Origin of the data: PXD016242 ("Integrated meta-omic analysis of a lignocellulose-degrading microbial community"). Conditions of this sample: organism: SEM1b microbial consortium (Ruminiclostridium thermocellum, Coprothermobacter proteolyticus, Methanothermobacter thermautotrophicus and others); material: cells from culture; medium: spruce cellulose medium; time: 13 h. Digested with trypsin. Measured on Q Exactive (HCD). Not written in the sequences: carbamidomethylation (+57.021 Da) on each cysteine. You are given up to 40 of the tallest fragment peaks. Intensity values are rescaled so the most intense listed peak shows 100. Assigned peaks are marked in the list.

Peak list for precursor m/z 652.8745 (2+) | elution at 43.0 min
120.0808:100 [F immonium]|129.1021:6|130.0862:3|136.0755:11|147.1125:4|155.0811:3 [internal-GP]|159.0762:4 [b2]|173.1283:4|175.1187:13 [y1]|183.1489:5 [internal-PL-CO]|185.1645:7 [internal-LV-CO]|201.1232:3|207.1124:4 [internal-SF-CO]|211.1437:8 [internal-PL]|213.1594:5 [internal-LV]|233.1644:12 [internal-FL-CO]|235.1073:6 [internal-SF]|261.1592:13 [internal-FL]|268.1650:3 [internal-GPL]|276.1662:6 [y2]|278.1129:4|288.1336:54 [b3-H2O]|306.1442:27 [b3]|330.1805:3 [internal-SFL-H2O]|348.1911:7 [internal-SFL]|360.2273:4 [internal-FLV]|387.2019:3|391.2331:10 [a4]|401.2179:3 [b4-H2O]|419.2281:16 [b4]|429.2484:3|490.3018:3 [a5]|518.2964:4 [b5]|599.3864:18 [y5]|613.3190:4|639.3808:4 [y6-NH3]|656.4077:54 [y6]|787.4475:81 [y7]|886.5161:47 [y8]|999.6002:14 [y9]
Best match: ASFLVMGPLLTR, 0.99
PTMs: none; Chemical formula: C60H101N15O15S; Error: +1.7 ppm; Bond coverage: 8 of 11; Protein: UDP-N-acetylglucosamine 1-carboxyvinyltransferase (murA, A0A1H2R0B2); Measured neutral mass: 1303.734 Da